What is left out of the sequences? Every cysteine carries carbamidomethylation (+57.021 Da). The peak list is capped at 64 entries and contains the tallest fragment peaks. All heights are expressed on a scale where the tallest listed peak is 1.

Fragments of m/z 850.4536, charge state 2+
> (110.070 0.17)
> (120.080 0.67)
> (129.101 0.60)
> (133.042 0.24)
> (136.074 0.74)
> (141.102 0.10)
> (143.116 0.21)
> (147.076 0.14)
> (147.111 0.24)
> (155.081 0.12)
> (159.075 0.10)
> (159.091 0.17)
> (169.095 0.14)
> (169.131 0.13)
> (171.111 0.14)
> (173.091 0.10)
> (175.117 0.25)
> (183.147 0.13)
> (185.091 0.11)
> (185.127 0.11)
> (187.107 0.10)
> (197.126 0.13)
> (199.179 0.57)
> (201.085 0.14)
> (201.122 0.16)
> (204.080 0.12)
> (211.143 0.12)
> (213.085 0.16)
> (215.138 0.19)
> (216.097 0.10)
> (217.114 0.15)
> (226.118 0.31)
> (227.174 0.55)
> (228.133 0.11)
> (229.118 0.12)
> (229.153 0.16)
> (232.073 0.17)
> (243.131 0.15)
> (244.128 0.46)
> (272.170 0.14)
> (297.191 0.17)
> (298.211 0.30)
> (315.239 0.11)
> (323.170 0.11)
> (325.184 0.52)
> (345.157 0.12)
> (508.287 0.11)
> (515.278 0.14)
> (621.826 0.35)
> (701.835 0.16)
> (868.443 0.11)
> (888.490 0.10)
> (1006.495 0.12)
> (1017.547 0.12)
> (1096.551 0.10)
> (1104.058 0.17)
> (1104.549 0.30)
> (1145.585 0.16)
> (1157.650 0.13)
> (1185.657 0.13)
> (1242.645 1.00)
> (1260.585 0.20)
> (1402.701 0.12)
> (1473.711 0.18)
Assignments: y1 +K = 147.111, y8 = 888.490, y9 +E = 1017.547, y11 +GA = 1145.585, y12 +P = 1242.645, y12²⁺ = 621.826, y13 +C = 1402.701, y13²⁺ = 701.835, y14 +A = 1473.711, b2 +LI = 227.174, b3 +A = 298.211, y1-H2O = 129.101, y2-H2O = 244.128, a2 = 199.179, PGA internal = 226.118, IAC internal = 345.157, imm C(cam) = 133.042
Match: LIACPGAEELTGLIDK (confidence 0.90)
Modified residues: only the fixed ones
Chemical formula: C74H126N18O25S
Mass error: +3.8 ppm
Bond coverage: 7 of 15
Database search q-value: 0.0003
Precursor neutral mass: 1698.893 Da

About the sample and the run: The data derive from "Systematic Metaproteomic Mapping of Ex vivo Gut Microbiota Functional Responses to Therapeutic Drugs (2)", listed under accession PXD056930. Experimental condition: organism: human gut metagenome; material: feces (ex vivo cultured gut microbiota). Digestion was done with trypsin. Mass spectrometer: Orbitrap Exploris 480. Fragmentation method: HCD.